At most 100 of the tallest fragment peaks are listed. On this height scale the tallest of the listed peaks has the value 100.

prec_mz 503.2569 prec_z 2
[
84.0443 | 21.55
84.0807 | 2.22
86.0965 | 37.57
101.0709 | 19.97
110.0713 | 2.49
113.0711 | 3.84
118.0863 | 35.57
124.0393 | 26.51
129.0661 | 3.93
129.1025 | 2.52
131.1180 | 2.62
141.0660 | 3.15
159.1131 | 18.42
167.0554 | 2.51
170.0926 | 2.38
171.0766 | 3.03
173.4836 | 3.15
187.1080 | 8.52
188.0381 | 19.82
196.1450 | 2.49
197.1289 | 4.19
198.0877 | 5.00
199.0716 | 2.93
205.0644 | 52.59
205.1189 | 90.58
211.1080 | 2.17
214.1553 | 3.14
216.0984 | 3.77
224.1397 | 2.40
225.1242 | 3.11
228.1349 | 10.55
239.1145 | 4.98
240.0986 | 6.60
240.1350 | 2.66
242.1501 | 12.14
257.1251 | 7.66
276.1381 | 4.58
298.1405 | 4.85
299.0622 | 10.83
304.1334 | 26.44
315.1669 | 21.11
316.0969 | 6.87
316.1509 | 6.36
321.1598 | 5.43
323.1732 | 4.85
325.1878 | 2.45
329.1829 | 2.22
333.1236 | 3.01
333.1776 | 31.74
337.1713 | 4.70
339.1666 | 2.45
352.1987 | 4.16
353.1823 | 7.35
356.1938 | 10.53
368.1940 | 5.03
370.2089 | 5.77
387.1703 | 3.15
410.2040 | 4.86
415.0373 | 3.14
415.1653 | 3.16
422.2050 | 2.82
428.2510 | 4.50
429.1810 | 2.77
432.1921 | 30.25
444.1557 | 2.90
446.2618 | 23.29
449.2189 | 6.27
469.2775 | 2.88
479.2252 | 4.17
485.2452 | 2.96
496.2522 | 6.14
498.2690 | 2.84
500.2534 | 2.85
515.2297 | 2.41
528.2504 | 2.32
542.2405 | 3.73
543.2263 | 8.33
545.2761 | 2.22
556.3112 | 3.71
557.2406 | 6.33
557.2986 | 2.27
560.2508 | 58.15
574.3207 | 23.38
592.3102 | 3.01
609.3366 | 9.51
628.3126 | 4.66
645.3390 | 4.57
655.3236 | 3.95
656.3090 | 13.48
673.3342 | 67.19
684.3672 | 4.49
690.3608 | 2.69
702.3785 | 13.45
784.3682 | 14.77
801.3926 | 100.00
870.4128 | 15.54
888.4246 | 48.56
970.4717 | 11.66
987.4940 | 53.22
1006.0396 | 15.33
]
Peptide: GM(+15.99)VQQIQSV
Conf.: confident
PTMs: oxidation on M2; Formula: C41H72N12O15S; Matched intensity: 74%; Bonds covered: 7 of 8; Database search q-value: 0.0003; From protein: DnaJ homolog subfamily A member 1 (DNAJA1, P31689); Measured neutral mass: 1004.499 Da; Residues the ladder does not order: G1-M2
Marked peaks:
- immonium Q-NH3, 84.0443
- immonium L/I, 86.0965
- immonium Q, 101.0709
- y1, 118.0863
- b2-CH4SO, 141.0660
- y2-H2O, 187.1080
- int QS-H2O, 198.0877
- b2, 205.0644
- y2, 205.1189
- int QI-CO, 214.1553
- int QS, 216.0984
- int VQ, 228.1349
- b3-CH4SO, 240.1350
- int QI, 242.1501
- int QQ, 257.1251
- a3, 276.1381
- b3, 304.1334
- y3-H2O, 315.1669
- y3-NH3, 316.1509
- int IQS, 329.1829
- y3, 333.1776
- int VQQ, 356.1938
- b4-CH4SO, 368.1940
- int QQI, 370.2089
- b4-NH3, 415.1653
- y4-H2O, 428.2510
- b4, 432.1921
- y4, 446.2618
- int VQQI, 469.2775
- b5-CH4SO, 496.2522
- int QQIQ, 498.2690
- b5-H2O, 542.2405
- b5-NH3, 543.2263
- y5-H2O, 556.3112
- y5-NH3, 557.2986
- b5, 560.2508
- y5, 574.3207
- b6-CH4SO, 609.3366
- a6, 645.3390
- b6-H2O, 655.3236
- b6-NH3, 656.3090
- b6, 673.3342
- y6-H2O, 684.3672
- y6, 702.3785
- b7-NH3, 784.3682
- b7, 801.3926
- b8-H2O, 870.4128
- b8, 888.4246

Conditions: Source organism: Homo sapiens. The sample: run type: fraction series; strain: SK-N-MC expressing HLA-A*02:01; material: cells; health: Ewing sarcoma; treatment: untreated; extract: HLA class I peptides (bb7.2 immunoprecipitation); fraction: 7. Measurement was carried out with no protease digestion. Acquisition instrument: Orbitrap Fusion.